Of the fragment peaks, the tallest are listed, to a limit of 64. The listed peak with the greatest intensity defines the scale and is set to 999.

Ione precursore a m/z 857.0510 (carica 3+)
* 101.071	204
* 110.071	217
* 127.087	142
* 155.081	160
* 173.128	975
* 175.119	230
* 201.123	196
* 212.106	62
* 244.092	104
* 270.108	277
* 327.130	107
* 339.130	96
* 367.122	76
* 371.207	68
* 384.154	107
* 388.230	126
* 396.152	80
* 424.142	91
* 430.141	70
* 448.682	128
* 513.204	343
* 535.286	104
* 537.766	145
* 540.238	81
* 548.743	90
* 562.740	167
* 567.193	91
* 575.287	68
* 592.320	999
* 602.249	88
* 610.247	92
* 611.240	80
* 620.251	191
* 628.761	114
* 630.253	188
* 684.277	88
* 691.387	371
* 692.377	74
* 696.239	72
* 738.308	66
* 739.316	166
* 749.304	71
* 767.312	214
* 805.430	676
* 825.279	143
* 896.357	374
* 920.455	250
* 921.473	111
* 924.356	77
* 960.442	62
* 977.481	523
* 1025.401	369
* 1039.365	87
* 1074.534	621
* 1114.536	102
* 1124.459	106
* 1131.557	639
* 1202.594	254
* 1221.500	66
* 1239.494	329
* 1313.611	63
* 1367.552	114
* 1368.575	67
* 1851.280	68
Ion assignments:
- 592.320: y5
- 173.128: a2
- 805.430: y7
- 1131.557: y11
- 1074.534: y10
- 977.481: y9
- 896.357: b7
- 691.387: y6
- 1025.401: b8
- 513.204: b8++
- 1239.494: b10
- 270.108: internal PGD
- 1202.594: y12
- 920.455: y8
- 175.119: y1
- 110.071: imm. H
- 767.312: b6
- 101.071: imm. Q
- 201.123: b2
- 620.251: b10++
- 630.253: b5
- 562.740: b9++
- 739.316: a6
- 155.081: internal GP
- 537.766: y10++
- 127.087: internal GP-CO
- 448.682: b7++
- 388.230: y3
- 1367.552: b11
- 327.130: internal GPGD
- 384.154: internal PGDN
- 1124.459: b9
- 244.092: internal DQ
- 1114.536: y11-NH3
- 684.277: b11++
- 540.238: internal PGDNVG
- 611.240: b10-H2O++
- 396.152: internal HEE
- 749.304: b6-H2O
- 430.141: internal EM[Dioxidation]H
- 575.287: y5-NH3
- 371.207: y3-NH3
- 1313.611: y13-NH3
- 960.442: y9-NH3
Leading candidate: TVEM[Dioxidation]HHEEVDQAGPGDNVGFNVR (good)
Formula: C106H161N33O40S
Explained intensity: 86%
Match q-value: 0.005
Observed mass: 2568.131 Da

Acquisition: Sampled organism(s): Haloferax volcanii. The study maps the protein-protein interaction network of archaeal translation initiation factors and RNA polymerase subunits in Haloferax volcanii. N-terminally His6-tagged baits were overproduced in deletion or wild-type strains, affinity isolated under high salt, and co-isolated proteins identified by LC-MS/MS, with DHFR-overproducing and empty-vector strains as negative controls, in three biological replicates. The sample: material: cytoplasmic extract, nickel affinity eluate; extract: His6-tag co-affinity isolation, tryptic digest. Proteolytic enzyme: trypsin. MS2 spectra: HCD, acquired on LTQ Orbitrap Velos.